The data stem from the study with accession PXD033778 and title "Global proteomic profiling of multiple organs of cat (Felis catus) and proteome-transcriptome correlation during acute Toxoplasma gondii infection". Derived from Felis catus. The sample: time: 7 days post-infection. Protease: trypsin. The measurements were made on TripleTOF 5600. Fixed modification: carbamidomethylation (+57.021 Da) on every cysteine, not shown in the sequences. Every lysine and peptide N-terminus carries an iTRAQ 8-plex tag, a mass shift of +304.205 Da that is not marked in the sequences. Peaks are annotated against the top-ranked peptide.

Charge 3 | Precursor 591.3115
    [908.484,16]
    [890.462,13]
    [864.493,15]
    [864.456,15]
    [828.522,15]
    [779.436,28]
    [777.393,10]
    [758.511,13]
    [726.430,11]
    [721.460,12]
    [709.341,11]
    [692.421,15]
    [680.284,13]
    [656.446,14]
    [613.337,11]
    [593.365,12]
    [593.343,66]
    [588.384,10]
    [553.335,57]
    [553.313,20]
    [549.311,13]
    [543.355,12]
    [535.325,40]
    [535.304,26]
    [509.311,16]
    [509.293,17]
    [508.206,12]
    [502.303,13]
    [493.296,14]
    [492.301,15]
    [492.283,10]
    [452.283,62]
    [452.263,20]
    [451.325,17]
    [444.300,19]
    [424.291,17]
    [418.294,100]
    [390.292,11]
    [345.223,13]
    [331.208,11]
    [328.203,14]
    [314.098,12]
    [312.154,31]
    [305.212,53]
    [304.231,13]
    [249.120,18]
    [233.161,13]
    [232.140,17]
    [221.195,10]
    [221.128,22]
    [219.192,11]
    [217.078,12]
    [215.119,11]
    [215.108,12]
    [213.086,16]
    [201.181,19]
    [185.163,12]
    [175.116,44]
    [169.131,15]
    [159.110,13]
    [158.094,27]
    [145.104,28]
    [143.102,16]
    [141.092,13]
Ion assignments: 175.116 y1 +R; 232.140 y2 +G; 345.223 y3 +I; 492.301 y4 +F; 593.343 y5 +T; 692.421 y6 +V; 779.436 y7 +S; 908.484 y8 +E; 452.283 b1 +F; 553.335 b2 +T; 864.493 b5 +PVD; 158.094 y1-NH3; 328.203 y3-NH3; 890.462 y8-H2O; 535.325 b2-H2O; 424.291 a1; 312.154 int PVD; 305.212 cleaved tag
Best match: FTPVDESVTFIGR
Certainty: near certain, 99%
PTMs: only the fixed ones
Elemental formula: C74[13C]7H126N19[15N]O24
Monoisotopic mass: 1770.9459 Da
Intensity explained: 42%
Cleavages seen: 10 of 12
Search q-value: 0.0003
Protein match: WASH complex subunit 5 (WASHC5, A0ABI7YX44)
Measured neutral mass: 1770.913 Da
Order taken from the database: P3-D5